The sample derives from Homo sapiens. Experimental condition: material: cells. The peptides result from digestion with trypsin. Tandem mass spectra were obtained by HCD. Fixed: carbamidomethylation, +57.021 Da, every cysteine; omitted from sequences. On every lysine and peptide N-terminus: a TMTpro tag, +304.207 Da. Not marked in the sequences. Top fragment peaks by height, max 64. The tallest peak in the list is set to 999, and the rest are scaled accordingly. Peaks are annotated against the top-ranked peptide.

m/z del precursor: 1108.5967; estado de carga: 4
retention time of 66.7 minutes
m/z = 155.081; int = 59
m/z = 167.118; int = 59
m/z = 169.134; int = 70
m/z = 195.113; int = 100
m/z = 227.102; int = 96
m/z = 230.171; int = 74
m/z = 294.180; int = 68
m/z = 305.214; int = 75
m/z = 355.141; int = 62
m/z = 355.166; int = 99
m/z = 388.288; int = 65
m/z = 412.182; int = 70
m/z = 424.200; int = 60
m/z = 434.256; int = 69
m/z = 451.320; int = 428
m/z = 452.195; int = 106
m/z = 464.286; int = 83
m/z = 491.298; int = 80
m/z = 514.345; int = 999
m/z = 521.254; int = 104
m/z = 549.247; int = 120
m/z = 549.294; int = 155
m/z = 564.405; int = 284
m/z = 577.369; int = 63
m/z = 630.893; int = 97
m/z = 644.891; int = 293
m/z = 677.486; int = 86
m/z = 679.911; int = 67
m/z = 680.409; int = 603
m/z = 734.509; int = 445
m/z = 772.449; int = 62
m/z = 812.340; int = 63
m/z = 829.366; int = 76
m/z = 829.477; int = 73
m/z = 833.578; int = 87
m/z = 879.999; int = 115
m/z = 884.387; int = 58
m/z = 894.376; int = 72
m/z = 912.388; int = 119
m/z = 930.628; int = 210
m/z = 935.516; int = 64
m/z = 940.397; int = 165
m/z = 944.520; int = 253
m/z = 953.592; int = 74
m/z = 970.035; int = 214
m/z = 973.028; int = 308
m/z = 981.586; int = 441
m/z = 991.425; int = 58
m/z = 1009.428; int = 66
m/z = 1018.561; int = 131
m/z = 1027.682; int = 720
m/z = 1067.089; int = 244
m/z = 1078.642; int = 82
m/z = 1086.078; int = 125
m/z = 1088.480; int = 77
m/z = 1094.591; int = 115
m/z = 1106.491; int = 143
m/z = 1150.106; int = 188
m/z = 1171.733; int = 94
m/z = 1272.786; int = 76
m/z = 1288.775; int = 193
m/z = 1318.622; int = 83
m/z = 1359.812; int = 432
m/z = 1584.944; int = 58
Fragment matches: 451.32: y1 | 564.41: y2 | 677.49: y3 | 734.51: y4 | 833.58: y5 | 930.63: y6 | 1027.68: y7 | 514.35: y7²⁺ | 1171.73: y9 | 1272.79: y10 | 970.04: y16²⁺ | 1018.56: y17²⁺ | 1067.09: y18²⁺ | 434.26: b1 | 981.59: b3 | 491.30: b3²⁺ | 1078.64: b4 | 1288.78: b6 | 644.89: b6²⁺ | 1359.81: b7 | 680.41: b7²⁺ | 772.45: b9²⁺ | 829.48: b11²⁺ | 880.00: b12²⁺ | 944.52: b13²⁺ | 973.03: b14²⁺ | 1086.08: b16²⁺ | 1150.11: b17²⁺ | 577.37: y9-H2O²⁺ | 935.52: b13-H2O²⁺ | 953.59: a3 | 155.08: GP internal | 167.12: PP-CO internal | 195.11: PP internal | 227.10: PE internal | 294.18: PPV internal | 355.14: PPC internal | 412.18: GPEQ internal | 452.20: PPPC internal | 464.29: PPVGL internal | 549.25: PPPPC internal | 305.21: cleaved tag
Match: EDKPPLAPSGGTEGPEQPPPPCPSQTGSPPVGLIK, high, 99%
Modified residues: only the fixed ones
Mass error: -0.8 ppm
Explained intensity: 81%
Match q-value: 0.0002
Source protein: Ataxin-2-like protein (ATXN2L, Q8WWM7)
Location: 607-641
Stretches of unproven order: D2-K3, P5-L6, P8-S9, P15-E16, P20-Q25, G27-S28